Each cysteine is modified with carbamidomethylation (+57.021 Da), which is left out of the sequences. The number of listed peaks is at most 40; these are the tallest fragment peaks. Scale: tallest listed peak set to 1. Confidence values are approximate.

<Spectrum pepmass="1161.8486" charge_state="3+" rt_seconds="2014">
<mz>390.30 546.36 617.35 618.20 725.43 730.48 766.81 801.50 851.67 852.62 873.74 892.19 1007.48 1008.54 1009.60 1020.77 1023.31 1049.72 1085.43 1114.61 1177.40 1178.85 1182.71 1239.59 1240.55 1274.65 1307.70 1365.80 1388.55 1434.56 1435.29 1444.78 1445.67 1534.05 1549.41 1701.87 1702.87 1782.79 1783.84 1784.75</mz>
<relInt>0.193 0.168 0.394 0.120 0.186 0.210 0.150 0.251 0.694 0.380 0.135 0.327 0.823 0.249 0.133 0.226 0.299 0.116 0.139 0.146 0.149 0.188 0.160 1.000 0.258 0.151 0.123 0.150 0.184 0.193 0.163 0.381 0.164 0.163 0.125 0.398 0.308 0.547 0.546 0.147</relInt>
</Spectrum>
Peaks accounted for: y4+ = 390.30, y6+ +GV = 546.36, y7+ +A = 617.35, y8+ +I = 730.48, y9+ +A = 801.50, y14+ = 1114.61, y19+ = 1701.87, y19++ = 851.67, y23++ = 1020.77, y27++ = 1182.71, y34++ = 1534.05, b8+ = 725.43, b11+ +PGQ = 1007.48, b13+ +P[Oxidation]G = 1177.40, b16+ +PP[Oxidation]G = 1444.78, b20+ = 1782.79, b20++ = 892.19, y15+ or b14+ = 1274.65, b32++ or y16+ = 1434.56, y7+ iso1 = 618.20, b11+ iso1 = 1008.54, b16+ iso1 = 1445.67, y19+ iso1 = 1702.87, b20+ iso1 = 1783.84
Peptide: GSEGSP[Oxidation]GHPGQP[Oxidation]GPP[Oxidation]GPP[Oxidation]GAP[Oxidation]GPCCGGGAAAIAGVGGEK
Probability: 0.20
Alternatives: GSEGSP[Oxidation]GHP[Oxidation]GQPGPP[Oxidation]GPP[Oxidation]GAP[Oxidation]GPCCGGGAAAIAGVGGEK (0.10); GSEGSPGHP[Oxidation]GQP[Oxidation]GPP[Oxidation]GPP[Oxidation]GAP[Oxidation]GPCCGGGAAAIAGVGGEK (0.05)
The doubt is over which residue is modified.
Precursor neutral mass: 3482.524 Da

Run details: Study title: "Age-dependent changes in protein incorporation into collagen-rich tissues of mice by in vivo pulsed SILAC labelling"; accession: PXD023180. Species of origin: Mus musculus. Conditions of this sample: treatment: pulsed SILAC heavy lysine diet. The proteins were cleaved with trypsin. Fragmentation mode: CID. The fragment scans are low resolution (about ±0.5 m/z).